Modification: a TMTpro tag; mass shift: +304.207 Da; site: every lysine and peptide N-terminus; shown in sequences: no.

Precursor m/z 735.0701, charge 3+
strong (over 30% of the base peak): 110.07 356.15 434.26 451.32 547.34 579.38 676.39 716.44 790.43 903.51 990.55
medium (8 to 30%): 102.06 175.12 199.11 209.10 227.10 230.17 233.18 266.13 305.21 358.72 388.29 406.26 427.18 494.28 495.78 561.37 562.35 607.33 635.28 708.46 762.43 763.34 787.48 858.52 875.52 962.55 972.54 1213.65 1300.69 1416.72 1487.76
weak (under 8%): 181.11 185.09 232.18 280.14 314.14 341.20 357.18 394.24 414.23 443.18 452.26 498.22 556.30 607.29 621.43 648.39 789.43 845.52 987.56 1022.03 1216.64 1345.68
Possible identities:
* ELENLSPEEAAHQK: 99%
Mods: only the fixed ones; Chemical formula: C83[13C]14H157N21[15N]4O32; Calculated monoisotopic mass: 2202.1778 Da; Error: +4.9 ppm; Share of listed intensity explained: 89%; Bond coverage: 12 of 13; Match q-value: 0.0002; Protein: Hepatocyte nuclear factor 1-alpha (Hnf1a, P22361); Precursor neutral mass: 2202.188 Da
Peak assignments: 102.06 imm(E), 110.07 imm(H), 181.11 internal AH-CO, 185.09 internal SP, 199.11 internal PE-CO, 209.10 internal AH, 227.10 internal PE, 266.13 internal HQ, 280.14 internal AAH, 305.21 intact tag, 314.14 internal SPE, 356.15 internal PEE, 357.18 internal LEN, 358.72 y3 2+, 394.24 y4 2+, 406.26 a1, 427.18 internal PEEA, 434.26 b1, 443.18 internal SPEE, 451.32 y1, 494.28 y6 2+, 498.22 internal PEEAA, 547.34 b2, 561.37 y2-H2O, 562.35 y2-NH3, 579.38 y2, 607.33 y8 2+, 635.28 internal PEEAAH, 648.39 a3, 676.39 b3, 716.44 y3, 762.43 a4, 787.48 y4, 790.43 b4, 858.52 y5, 875.52 a5, 903.51 b5, 962.55 a6, 972.54 b6-H2O, 987.56 y6, 990.55 b6, 1213.65 y8, 1216.64 b8, 1300.69 y9, 1345.68 b9, 1416.72 b10, 1487.76 b11

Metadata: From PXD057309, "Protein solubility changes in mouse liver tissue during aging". Sample from Mus musculus. Liver fractions run on short gels, in-gel trypsin digestion, TMT 18-plex labelling, pooled, basic pH reverse-phase offline fractionation, nano C18 acidic LC-MS/MS (90 min) in data-dependent HCD mode. Conditions of this sample: run type: fraction series; material: liver; fraction: 22. The protease used was trypsin. Instrument and fragmentation method: Orbitrap Exploris 480, HCD.